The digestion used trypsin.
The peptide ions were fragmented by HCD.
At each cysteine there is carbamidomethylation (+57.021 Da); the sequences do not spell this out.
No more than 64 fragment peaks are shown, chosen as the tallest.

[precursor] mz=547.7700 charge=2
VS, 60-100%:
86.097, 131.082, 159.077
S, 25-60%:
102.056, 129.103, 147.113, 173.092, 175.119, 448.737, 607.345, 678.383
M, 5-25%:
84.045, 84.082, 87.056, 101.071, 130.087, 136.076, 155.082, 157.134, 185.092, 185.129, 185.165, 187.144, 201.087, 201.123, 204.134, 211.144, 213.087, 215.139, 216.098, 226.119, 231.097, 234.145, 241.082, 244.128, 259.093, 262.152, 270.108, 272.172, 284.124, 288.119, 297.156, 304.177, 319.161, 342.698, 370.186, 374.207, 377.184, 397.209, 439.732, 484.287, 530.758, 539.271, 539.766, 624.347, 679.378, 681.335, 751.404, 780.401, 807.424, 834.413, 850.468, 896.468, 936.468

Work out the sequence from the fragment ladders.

Precursor at m/z 547.7700 and 2+, hence neutral mass 1093.525 Da.

The y series goes from the C-terminus, and its starting value is water plus a proton (19.018):
y1 147.113: +128.095 = K
y2 234.145: +87.032 = S
y3 397.209: +163.064 = Y
y5 607.345: +210.136 = a gap that may be L/I + P (this step gives no order)
y6 678.383: +71.038 = A
y7 807.424: +129.041 = E
y8 936.468: +129.044 = E
Subtracting the last y ion from MH+: 158.06 = a gap that may be A + S, or G + T (this step gives no order)

Take a proton (1.007) as the start and read the b series from the N-terminus:
b2 159.077: +158.070 = a gap that may be A + S, or G + T (this step gives no order)
b3 288.119: +129.042 = E

What the steps support is [gap 158.070]EEA[gap 210.136]YSK; they leave the rest open.

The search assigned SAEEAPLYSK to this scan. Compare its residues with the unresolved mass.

158.070: SA, 158.069 by calculation
210.136: PL, 210.137 by calculation
Total: 1093.529 Da calculated, 1093.525 Da from the precursor.

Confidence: 99%
Ion assignments: 84.045 [imm(E-H2O)], 84.082 [imm(K-NH3)], 86.097 [imm(L/I)], 102.056 [imm(E)], 129.103 [y1-H2O], 130.087 [y1-NH3], 131.082 [a2], 136.076 [imm(Y)], 147.113 [y1], 159.077 [b2], 173.092 [AE-CO internal], 201.087 [AE internal], 211.144 [PL internal], 231.097 [EE-CO internal], 234.145 [y2], 241.082 [EE-H2O internal], 259.093 [EE internal], 270.108 [b3-H2O], 288.119 [b3], 304.177 [y5^2], 374.207 [PLY internal], 397.209 [y3], 607.345 [y5], 678.383 [y6], 807.424 [y7], 936.468 [y8]